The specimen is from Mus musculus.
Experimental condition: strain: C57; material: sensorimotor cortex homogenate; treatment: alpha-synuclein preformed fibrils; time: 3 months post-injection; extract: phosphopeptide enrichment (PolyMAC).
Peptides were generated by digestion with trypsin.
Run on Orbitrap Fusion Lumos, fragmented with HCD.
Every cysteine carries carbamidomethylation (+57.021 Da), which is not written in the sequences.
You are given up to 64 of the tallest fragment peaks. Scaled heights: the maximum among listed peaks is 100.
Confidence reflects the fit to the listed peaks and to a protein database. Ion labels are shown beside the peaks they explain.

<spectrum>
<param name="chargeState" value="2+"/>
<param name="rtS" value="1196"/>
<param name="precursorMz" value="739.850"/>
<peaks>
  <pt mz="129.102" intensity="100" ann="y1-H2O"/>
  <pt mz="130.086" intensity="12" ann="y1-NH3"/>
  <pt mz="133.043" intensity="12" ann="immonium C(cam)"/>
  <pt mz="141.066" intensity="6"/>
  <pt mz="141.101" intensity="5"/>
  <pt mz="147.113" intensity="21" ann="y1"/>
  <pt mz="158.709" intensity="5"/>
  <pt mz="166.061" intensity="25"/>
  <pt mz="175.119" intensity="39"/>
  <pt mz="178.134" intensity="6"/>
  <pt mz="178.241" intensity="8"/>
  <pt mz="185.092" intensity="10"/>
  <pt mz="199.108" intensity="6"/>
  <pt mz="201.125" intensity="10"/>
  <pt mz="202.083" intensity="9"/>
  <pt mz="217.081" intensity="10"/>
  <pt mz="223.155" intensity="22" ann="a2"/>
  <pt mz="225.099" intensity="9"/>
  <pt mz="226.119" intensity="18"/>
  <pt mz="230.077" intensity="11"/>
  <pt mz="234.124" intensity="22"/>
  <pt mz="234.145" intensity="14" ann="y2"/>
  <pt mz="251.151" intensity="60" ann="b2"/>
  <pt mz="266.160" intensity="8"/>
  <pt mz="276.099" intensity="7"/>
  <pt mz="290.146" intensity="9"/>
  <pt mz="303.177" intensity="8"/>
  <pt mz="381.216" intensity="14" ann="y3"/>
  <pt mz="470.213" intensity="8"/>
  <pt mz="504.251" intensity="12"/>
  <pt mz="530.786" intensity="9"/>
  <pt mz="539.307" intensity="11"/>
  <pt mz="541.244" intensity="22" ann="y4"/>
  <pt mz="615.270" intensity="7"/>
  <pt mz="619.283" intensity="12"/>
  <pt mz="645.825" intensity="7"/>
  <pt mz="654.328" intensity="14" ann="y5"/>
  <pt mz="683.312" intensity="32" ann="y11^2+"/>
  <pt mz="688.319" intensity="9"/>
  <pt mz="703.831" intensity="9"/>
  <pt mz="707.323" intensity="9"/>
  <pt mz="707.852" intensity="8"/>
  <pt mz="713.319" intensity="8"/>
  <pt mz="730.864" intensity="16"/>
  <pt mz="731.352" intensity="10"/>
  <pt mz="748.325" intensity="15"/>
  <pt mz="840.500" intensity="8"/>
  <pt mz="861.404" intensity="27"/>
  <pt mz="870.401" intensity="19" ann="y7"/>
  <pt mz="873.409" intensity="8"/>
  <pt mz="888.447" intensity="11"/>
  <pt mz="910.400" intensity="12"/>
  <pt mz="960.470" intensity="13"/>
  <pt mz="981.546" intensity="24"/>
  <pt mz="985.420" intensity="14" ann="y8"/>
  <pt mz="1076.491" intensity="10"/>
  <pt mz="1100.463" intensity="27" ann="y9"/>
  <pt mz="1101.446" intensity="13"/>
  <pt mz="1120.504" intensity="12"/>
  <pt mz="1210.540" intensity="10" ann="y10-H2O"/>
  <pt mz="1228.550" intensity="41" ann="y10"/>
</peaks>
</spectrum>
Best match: LHKDDTDICFSK
Confidence: 0.99
Alternatives: none
Matched intensity: 45%
Measured neutral mass: 1477.685 Da